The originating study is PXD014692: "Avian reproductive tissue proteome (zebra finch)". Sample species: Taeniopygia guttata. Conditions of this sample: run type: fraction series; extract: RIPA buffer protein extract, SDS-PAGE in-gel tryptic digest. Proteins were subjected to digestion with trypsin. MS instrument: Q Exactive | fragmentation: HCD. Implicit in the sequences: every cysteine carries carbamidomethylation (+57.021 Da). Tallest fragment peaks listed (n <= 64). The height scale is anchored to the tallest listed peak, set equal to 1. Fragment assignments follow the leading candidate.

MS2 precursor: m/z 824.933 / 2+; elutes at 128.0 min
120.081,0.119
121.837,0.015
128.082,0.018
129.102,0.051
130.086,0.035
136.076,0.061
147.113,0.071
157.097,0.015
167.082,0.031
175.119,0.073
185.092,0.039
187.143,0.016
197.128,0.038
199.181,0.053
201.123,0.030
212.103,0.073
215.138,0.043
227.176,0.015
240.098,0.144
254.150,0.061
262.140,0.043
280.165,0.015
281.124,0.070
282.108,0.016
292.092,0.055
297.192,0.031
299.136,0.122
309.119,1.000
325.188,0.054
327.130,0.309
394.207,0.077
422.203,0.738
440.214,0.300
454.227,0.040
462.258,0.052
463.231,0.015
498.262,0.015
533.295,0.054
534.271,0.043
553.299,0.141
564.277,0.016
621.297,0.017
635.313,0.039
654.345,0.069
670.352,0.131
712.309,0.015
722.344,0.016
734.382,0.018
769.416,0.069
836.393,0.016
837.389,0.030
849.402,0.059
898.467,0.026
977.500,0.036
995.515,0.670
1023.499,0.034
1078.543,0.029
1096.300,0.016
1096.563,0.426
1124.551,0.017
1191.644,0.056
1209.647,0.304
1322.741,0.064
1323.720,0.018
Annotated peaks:
m/z 147.11: y(1) +K
m/z 262.14: y(2) +D
m/z 462.26: y(4) +SL
m/z 533.30: y(5) +A
m/z 670.35: y(6) +H
m/z 769.42: y(7) +V
m/z 898.47: y(8) +E
m/z 995.52: y(9) +P
m/z 498.26: y(9)^2+
m/z 1096.56: y(10) +T
m/z 1209.65: y(11) +L
m/z 1322.74: y(12) +L
m/z 240.10: b(2) +(fo)-NP
m/z 327.13: b(3) +S
m/z 440.21: b(4) +L
m/z 553.30: b(5) +L
m/z 654.35: b(6) +T
m/z 129.10: y(1)-H2O
m/z 130.09: y(1)-NH3
m/z 977.50: y(9)-H2O
m/z 1078.54: y(10)-H2O
m/z 1191.64: y(11)-H2O
m/z 309.12: b(3)-H2O
m/z 422.20: b(4)-H2O
m/z 212.10: a(2)
m/z 299.14: a(3)
m/z 157.10: internal PS-CO
m/z 167.08: internal PS-H2O
m/z 185.09: internal PS
m/z 187.14: internal LT-CO
m/z 197.13: internal LT-H2O
m/z 199.18: internal LL-CO
m/z 201.12: internal SL
m/z 215.14: internal LT
m/z 227.18: internal LL
m/z 463.23: internal PEVH
m/z 534.27: internal PEVHA
m/z 621.30: internal PEVHAS
Peptide matches:
1. (fo)-NPSLLTPEVHASLDK - probable, 90%
Modifications: formylation on the N-terminus
Formula: C72H117N19O25
Calculated monoisotopic mass: 1647.8468 Da
Explained intensity: 84%
Cleavages seen: 12 of 14
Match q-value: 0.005